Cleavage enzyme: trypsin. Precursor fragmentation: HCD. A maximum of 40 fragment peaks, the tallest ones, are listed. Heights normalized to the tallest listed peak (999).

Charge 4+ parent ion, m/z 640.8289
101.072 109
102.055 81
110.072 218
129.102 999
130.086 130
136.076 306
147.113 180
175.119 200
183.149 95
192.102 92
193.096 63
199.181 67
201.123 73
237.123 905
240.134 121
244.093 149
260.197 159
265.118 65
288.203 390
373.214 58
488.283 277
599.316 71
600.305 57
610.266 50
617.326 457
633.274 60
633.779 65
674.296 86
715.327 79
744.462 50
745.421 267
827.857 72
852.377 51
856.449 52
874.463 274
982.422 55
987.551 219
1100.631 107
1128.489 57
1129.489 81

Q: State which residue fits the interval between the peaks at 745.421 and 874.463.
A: Gap: 129.042 | Match: glutamate (E) | Residue mass: 129.043

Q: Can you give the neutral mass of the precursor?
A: 2559.286 Da, found by subtracting 1.00728 from the m/z and multiplying the difference by 4.

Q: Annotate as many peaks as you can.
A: y1 at 175.119; y2 at 288.203; y4 at 488.283; y5 at 617.326; y6 at 745.421; y6^2 at 373.214; y7 at 874.463; y8 at 987.551; y9 at 1100.631; b5 at 600.305; b6 at 715.327; b10^2 at 610.266; b11^2 at 674.296; y5-H2O at 599.316; y7-H2O at 856.449; imm Q at 101.072; imm E at 102.055

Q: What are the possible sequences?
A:
#1 KVENEDM[Oxidation]NKDQILLEKEAELR [secure, 99%]

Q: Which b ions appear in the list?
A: b5, b6, b10 and b11.

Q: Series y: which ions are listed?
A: y1, y2, y4, y5, y6, y7, y8 and y9.